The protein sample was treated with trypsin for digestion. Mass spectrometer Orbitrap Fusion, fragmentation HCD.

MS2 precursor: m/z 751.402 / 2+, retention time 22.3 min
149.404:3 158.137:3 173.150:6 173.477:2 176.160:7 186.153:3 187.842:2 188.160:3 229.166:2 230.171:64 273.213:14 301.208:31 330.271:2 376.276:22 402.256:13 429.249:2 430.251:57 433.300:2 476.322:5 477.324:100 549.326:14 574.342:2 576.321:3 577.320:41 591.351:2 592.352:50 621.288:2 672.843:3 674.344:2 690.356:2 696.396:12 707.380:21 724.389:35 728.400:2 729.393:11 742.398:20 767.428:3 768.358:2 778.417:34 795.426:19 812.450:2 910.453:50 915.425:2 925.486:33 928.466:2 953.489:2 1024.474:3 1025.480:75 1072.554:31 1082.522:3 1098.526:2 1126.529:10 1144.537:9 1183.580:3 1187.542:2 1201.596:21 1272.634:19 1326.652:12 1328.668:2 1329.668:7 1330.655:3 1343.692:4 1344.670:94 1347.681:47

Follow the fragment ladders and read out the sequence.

The precursor sits at m/z 751.402 with charge 2+, so the neutral mass is 1500.789 Da.

y series, reading in from the C-terminus, initial value water plus a proton (19.018):
y1 376.276: +357.258 = K(+229.16)
y2 477.324: +101.048 = T
y3 592.352: +115.028 = D
y4 707.380: +115.028 = D
y5 778.417: +71.037 = A
y6 925.486: +147.069 = F
y7 1072.554: +147.068 = F
y8 1201.596: +129.042 = E
Step from the last y ion to MH+: 300.20 = A with the terminal +229.16

b ladder as read from the N-terminus, with a proton (1.007) as the base:
b1 301.208: +300.201 = A with the terminal +229.16
b2 430.251: +129.043 = E
b3 577.320: +147.069 = F
b4 724.389: +147.069 = F
b5 795.426: +71.037 = A
b6 910.453: +115.027 = D
b7 1025.480: +115.027 = D
b8 1126.529: +101.049 = T
Taking water and the last b ion from MH+ leaves 357.26 = K(+229.16)

The peptide matched here is [TMT6plex]-AEFFADDTK[TMT6plex]; its mass is calculated as 1500.787 Da.

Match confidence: almost certain, 99%
Assigned peaks: 230.171 [tag ion] | 273.213 [a1] | 301.208 [b1] | 376.276 [y1] | 402.256 [a2] | 430.251 [b2] | 477.324 [y2] | 549.326 [a3] | 574.342 [y3-H2O] | 577.320 [b3] | 592.352 [y3] | 690.356 [y4-NH3] | 696.396 [a4] | 707.380 [y4] | 724.389 [b4] | 742.398 [parent-H2O²⁺] | 767.428 [a5] | 778.417 [y5] | 795.426 [b5] | 910.453 [b6] | 925.486 [y6] | 1025.480 [b7] | 1072.554 [y7] | 1098.526 [a8] | 1126.529 [b8] | 1183.580 [y8-H2O] | 1201.596 [y8]